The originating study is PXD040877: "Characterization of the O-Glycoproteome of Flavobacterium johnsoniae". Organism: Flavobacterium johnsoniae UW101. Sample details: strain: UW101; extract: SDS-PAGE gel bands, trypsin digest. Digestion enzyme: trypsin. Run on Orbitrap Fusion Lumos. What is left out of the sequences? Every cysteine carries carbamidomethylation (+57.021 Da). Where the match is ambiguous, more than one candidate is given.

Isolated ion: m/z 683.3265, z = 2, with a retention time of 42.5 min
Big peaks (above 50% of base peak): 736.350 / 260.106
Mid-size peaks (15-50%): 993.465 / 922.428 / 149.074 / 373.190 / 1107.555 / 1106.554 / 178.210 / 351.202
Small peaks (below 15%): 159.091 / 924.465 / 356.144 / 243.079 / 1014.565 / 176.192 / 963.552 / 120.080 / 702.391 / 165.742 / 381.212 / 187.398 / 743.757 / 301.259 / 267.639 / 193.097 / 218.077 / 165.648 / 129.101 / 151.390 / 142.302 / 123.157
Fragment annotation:
m/z 381.212: y3
m/z 736.350: y6
m/z 922.428: y7
m/z 993.465: y8
m/z 1106.554: y9
m/z 260.106: b2
m/z 373.190: b3
m/z 129.101: y1-H2O
m/z 243.079: b2-NH3
m/z 356.144: int PEE
m/z 120.080: immonium F
m/z 159.091: immonium W
m/z 1107.555: y9 isotope
Interpretation: MQLAWPEESFK
Reliability: 99%
Alternatives: nothing close
Chemical formula: C63H92N14O18S; Precursor error: -3.7 ppm; Matched intensity: 63%; Bond coverage: 5 of 10; From protein: Cytochrome-c oxidase (Fjoh_1641, A5FJE4); Position in protein: 61-71